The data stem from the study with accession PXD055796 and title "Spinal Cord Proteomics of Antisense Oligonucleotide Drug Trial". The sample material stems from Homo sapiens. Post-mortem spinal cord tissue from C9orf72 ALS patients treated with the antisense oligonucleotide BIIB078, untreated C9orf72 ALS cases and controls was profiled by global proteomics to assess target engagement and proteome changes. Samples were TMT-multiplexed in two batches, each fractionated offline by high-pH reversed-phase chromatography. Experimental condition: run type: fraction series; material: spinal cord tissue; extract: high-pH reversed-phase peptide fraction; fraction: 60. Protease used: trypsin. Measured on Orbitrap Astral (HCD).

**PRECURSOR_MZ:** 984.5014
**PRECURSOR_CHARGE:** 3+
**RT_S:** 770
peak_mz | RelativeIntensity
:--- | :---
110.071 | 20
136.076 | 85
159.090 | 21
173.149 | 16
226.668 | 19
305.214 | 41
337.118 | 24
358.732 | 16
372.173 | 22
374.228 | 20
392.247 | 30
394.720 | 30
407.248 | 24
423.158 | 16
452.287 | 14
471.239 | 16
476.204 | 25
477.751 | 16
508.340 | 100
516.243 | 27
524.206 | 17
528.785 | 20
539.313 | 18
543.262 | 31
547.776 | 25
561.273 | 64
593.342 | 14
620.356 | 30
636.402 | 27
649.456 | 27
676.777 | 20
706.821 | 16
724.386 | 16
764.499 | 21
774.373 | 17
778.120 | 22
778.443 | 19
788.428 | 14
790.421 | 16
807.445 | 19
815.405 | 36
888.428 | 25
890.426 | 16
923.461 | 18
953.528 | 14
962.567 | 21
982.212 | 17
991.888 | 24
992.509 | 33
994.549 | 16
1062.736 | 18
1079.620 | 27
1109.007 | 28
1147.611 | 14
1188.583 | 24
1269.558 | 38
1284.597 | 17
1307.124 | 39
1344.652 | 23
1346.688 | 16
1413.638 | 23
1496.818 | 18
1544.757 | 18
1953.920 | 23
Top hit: [+304.2071]-SLDWN[+0.9840]AEYEVYVVAENQQGK[+304.2071]
ID confidence: low, 60%
Matched peaks:
508.340 y2+
636.402 y3+
392.247 b1+
620.356 b3+
992.509 b6+
1284.597 b8+
1413.638 b9+
788.428 b4-H2O+
136.076 imm Y
159.090 imm W
305.214 whole tag